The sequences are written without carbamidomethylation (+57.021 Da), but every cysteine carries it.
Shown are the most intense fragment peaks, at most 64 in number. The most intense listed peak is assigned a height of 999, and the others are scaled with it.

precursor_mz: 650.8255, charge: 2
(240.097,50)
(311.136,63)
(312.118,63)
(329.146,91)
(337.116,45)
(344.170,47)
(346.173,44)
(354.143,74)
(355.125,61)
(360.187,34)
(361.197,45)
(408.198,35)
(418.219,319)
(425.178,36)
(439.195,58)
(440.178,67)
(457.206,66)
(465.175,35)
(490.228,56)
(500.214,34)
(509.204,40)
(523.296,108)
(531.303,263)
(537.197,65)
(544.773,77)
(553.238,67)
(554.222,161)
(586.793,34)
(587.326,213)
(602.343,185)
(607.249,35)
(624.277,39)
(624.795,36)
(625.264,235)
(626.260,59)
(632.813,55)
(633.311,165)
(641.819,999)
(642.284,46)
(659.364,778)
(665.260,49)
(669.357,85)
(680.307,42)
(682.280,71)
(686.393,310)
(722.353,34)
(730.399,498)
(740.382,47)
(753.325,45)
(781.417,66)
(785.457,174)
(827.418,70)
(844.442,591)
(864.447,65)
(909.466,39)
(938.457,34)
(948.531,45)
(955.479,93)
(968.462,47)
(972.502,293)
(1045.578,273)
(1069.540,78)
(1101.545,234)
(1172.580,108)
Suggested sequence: QAEQNAGALGWR
Confidence: 0.99
PTMs: none | Calculated mass: 1299.6320 Da | Bonds covered: 10 of 11 | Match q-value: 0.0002 | Order not shown by the fragments: W11-R12
Peak identities: 641.819 p-H2O^2; 659.364 y6; 844.442 y8; 730.399 y7; 418.219 y3; 972.502 y9; 531.303 y4; 1101.545 y10; 602.343 y5; 554.222 b5-NH3; 1172.580 y11; 955.479 y9-NH3; 329.146 b3; 682.280 b7-NH3; 827.418 y8-NH3; 440.178 b4-NH3; 553.238 b5-H2O; 457.206 b4; 312.118 b3-NH3; 311.136 b3-H2O; 439.195 b4-H2O; 344.170 y2-NH3; 642.284 b6; 361.197 y2; 624.277 b6-H2O; 586.793 y11^2

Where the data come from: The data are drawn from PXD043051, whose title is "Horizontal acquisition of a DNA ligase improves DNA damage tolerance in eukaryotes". The sample was obtained from Adineta vaga. The peptides result from digestion with trypsin. Data were collected on timsTOF Pro.